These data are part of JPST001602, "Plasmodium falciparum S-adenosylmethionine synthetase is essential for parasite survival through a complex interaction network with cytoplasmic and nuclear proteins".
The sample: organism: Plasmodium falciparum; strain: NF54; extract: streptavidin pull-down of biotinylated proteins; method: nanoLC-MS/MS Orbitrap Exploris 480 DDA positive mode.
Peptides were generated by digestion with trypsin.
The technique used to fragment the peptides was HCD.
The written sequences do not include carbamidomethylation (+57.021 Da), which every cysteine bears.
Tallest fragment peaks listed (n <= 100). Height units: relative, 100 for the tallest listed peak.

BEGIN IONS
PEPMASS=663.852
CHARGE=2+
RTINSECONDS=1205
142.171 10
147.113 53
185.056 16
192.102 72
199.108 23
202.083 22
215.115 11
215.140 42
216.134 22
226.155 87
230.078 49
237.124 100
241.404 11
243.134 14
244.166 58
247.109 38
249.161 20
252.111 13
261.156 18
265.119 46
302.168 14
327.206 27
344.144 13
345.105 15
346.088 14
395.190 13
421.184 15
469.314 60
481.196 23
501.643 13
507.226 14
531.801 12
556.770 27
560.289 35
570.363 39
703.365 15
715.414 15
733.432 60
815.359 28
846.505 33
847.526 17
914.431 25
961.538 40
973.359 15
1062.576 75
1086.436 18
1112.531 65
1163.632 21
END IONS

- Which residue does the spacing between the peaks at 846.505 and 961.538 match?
  With a residue mass of 115.027, aspartate (D) matches the gap of 115.033.

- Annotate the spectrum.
  a2 (237.124); y2-18 (226.155); y9 (1062.576); y6 (733.432); y4 (469.314); y2 (244.166); y1 (147.113); b2 (265.119); y8 (961.538); y5 (570.363); b2-18 (247.109); y7 (846.505); int TPK (327.206); b4 (481.196); int TP (199.108); y10 (1163.632); y6-18 (715.414); y9^2 (531.801)

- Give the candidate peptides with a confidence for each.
  YTTDIYTPKPK (confidence 0.99)

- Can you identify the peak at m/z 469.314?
  Peak at m/z 469.314, assigned y4: the last 4 residues (PKPK), charge 1+.

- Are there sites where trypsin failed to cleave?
  None present.